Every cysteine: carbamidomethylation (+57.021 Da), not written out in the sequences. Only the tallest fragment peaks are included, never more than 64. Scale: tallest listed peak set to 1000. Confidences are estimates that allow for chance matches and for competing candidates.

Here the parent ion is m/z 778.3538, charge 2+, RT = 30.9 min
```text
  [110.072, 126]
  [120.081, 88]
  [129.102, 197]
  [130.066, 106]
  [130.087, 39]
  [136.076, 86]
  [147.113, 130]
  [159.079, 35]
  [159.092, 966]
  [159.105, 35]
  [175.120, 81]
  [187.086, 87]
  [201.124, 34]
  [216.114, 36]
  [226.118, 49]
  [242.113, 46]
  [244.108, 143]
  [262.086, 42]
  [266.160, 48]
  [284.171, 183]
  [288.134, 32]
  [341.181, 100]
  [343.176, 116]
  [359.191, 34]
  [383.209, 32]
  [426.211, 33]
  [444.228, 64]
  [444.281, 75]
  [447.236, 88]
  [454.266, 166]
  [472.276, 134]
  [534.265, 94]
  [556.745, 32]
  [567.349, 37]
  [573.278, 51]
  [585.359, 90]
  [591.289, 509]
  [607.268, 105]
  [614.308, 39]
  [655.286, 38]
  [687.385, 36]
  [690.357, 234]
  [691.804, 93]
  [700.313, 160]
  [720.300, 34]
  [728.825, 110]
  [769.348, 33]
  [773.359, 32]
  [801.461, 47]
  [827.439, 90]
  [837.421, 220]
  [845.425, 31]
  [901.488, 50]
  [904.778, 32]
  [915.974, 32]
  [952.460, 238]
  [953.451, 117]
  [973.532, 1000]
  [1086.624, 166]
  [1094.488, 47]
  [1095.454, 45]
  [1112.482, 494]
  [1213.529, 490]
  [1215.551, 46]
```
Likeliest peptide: VGWTCDFVGSYHK [confident]
Mods: only the fixed ones | Chemical formula: C71H98N18O20S | Theoretical neutral mass: 1554.6925 Da | Share of listed intensity explained: 63% | Backbone bonds with an ion: 12 of 12 | Source protein: WD repeat-containing protein 75 (WDR75, Q8IWA0) | Position in protein: 486-498
Identified fragments: 110.072 immonium H; 120.081 immonium F; 129.102 a(2); 130.087 y(1)-NH3; 136.076 immonium Y; 147.113 y(1); 159.092 immonium W; 216.114 int(GW-CO); 244.108 int(GW); 262.086 int(TC); 266.160 y(2)-H2O; 284.171 y(2); 288.134 int(WT); 343.176 b(3); 426.211 b(4)-H2O; 444.228 b(4); 447.236 y(3); 534.265 y(4); 556.745 y(9)^2; 573.278 y(5)-H2O; 591.289 y(5); 607.268 y(10)^2; 690.357 y(6); 700.313 y(11)^2; 720.300 y(12)-NH3^2; 728.825 y(12)^2; 769.348 precursor-H2O^2; 837.421 y(7); 952.460 y(8); 1095.454 y(9)-NH3; 1112.482 y(9); 1213.529 y(10)

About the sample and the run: The specimen is from Homo sapiens. The sample: run type: fraction series; strain: MHCC97H; material: cells; health: hepatocellular carcinoma; method: Q Exactive, data-dependent LC-MS/MS; fraction: fraction 10. Precursors were fragmented using HCD.